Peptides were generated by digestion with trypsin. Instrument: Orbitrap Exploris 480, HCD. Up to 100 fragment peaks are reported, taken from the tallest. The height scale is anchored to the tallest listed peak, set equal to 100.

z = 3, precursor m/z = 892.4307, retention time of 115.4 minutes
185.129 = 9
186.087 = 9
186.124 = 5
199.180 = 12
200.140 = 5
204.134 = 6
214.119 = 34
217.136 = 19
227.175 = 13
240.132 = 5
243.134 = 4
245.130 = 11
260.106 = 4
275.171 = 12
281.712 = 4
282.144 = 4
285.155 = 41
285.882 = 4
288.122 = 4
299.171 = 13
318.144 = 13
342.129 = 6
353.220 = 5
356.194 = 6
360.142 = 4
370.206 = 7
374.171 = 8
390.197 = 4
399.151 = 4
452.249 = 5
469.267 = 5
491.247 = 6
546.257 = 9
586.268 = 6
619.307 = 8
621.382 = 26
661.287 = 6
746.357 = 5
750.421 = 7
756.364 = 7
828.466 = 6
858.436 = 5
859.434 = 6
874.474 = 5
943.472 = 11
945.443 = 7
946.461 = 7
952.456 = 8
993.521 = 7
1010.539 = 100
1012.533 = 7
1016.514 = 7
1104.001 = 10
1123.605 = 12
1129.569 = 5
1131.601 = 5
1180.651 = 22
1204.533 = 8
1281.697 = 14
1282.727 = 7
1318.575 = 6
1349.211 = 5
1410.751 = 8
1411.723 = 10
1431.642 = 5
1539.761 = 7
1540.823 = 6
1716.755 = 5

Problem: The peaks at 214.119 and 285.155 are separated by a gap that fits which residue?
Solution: Spacing 71.036 -> alanine (A), residue mass 71.037.

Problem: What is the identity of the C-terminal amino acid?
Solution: Lysine, symbol K.

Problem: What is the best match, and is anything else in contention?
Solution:
1. VNALAPGYIDTEINHDFWQTDAGK | confident, 99%

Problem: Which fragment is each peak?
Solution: 186.124 a2 | 204.134 y2 | 214.119 b2 | 275.171 y3 | 285.155 b3 | 299.171 internal NAL | 318.144 internal PGY | 353.220 internal ALAP | 370.206 internal NALA | 390.197 y4 | 452.249 b5-NH3 | 491.247 y5 | 546.257 internal PGYID | 619.307 y6 | 945.443 y16^2+ | 952.456 y8 | 1104.001 y19^2+ | 1204.533 y10 | 1318.575 y11 | 1431.642 y12